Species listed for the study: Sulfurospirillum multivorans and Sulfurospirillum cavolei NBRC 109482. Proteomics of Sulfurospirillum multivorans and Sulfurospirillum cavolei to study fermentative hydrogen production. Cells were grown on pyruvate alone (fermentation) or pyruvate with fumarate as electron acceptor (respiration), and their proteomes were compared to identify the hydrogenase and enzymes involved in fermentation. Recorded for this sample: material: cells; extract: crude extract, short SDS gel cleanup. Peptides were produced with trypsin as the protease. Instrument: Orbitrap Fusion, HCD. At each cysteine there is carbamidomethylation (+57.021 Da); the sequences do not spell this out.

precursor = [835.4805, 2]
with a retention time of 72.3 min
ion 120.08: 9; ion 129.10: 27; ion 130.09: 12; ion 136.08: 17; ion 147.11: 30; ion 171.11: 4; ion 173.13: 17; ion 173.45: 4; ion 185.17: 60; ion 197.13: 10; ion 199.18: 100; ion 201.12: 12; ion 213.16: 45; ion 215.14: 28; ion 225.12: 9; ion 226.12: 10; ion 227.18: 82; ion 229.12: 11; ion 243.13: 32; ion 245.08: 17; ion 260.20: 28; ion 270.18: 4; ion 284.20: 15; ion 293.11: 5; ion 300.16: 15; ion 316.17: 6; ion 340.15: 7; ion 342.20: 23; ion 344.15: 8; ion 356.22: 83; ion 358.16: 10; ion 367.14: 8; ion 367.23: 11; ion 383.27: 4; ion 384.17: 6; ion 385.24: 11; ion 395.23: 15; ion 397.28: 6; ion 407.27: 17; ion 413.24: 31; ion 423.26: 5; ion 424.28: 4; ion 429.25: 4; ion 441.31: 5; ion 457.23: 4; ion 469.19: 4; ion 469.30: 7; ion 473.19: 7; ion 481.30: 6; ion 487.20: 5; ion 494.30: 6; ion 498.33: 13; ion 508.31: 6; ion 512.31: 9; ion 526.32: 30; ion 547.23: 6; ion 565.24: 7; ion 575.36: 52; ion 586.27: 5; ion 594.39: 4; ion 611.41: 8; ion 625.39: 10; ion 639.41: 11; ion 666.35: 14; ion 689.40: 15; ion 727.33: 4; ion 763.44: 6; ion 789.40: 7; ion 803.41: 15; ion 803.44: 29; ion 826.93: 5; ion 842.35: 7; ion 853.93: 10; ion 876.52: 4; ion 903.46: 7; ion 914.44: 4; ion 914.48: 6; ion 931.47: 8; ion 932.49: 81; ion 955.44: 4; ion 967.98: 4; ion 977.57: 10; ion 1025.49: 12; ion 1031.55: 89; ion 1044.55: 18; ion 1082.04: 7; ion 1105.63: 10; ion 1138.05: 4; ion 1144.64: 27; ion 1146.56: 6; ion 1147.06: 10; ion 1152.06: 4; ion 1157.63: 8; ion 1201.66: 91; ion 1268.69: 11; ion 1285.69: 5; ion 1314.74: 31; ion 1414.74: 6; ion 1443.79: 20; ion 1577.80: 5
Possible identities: {"LIELGLVENNPAFLK": "99%"}
Mods: none
Calculated mass: 1668.9451 Da
Intensity explained: 65%
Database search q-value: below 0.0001
Protein: UbiD family protein (SMUL_1901, A0AA86AM25)
Species: Sulfurospirillum multivorans
Neutral mass: 1668.946 Da
Stretches of unproven order: P11-A12
Peak annotations: immonium F at 120.08; y1-H2O at 129.10; y1-NH3 at 130.09; y1 at 147.11; int. LG at 171.11; a2 at 199.18; int. VE-CO at 201.12; int. IE-CO at 215.14; int. IE-H2O at 225.12; b2 at 227.18; int. VE at 229.12; int. IE at 243.13; y2 at 260.20; int. GLV at 270.18; int. LGL at 284.20; int. ELG at 300.16; int. PAF at 316.17; b3 at 356.22; int. LGLV at 383.27; y3 at 407.27; int. IELG at 413.24; int. PAFL at 429.25; a4 at 441.31; b4 at 469.30; a5 at 498.33; b5-H2O at 508.31; b5 at 526.32; y5 at 575.36; a6 at 611.41; b6 at 639.41; y6 at 689.40; y7 at 803.44; y8-H2O at 914.48; y8 at 932.49; y9 at 1031.55; y10 at 1144.64; y11 at 1201.66; y12 at 1314.74; y13 at 1443.79
Probable second peptide in the scan: VLEIDEVEYEQILQHGGEYLK [z=3] - b2 at 213.16; b3 at 342.20; y3 at 423.26; y6 at 666.35; y7 at 803.41; y8 at 931.47; y9 at 1044.55; y10 at 1157.63; y11 at 1285.69; y12 at 1414.74; y13 at 1577.80